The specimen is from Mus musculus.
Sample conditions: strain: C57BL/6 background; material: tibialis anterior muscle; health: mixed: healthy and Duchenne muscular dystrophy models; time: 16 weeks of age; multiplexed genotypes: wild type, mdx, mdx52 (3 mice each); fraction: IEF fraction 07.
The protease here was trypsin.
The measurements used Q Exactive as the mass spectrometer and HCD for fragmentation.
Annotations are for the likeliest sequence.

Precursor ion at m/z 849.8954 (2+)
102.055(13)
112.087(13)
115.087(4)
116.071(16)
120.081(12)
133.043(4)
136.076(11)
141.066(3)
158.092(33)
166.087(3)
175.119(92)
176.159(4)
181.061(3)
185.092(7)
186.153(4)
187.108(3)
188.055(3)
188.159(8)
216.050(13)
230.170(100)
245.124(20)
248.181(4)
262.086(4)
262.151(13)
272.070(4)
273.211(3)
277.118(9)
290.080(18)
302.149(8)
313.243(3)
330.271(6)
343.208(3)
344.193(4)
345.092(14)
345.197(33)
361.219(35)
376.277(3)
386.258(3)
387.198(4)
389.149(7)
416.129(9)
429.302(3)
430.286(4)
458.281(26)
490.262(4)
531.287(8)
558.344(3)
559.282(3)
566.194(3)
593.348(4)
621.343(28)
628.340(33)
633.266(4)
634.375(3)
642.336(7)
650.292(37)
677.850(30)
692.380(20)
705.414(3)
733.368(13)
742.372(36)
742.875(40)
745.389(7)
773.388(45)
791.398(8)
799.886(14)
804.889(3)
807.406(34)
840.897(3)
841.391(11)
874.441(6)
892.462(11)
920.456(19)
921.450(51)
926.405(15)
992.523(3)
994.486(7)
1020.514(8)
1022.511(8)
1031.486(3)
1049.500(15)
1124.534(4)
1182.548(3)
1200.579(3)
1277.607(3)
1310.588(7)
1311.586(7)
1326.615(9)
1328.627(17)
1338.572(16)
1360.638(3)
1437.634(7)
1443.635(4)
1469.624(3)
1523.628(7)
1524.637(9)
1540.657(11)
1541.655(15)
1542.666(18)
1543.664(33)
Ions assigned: immonium E 102.055, immonium R-NH3 112.087, immonium F 120.081, immonium C(cam) 133.043, y_1-NH3 158.092, y_1 175.119, intact tag 230.170, y_2-NH3 245.124, y_2 262.151, y_3-H2O 343.208, y_3-NH3 344.193, b_1 345.197, y_3 361.219, int(C(cam)EV) 389.149, y_4 490.262, int(FEC(cam)E) 566.194, y_5-NH3 633.266, y_5 650.292, a_4 745.389, b_4 773.388, prec-H2O++ 840.897, a_5 892.462, b_5 920.456, y_7 926.405, b_6-H2O 1031.486, b_6 1049.500, b_8 1338.572, b_9 1437.634
Best match: (tmt)-DEAK(succ)FEC(cam)EVSR 0.90
Modifications: a TMT 6/10/11-plex tag on the N-terminus, succinylation on K4 and carbamidomethylation on C7
Calculated mass: 1697.7770 Da
Error: -0.4 ppm
Intensity explained: 43%
Bond coverage: 8 of 10
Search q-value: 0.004
Precursor neutral mass: 1697.776 Da
Residues the ladder does not order: E2-K4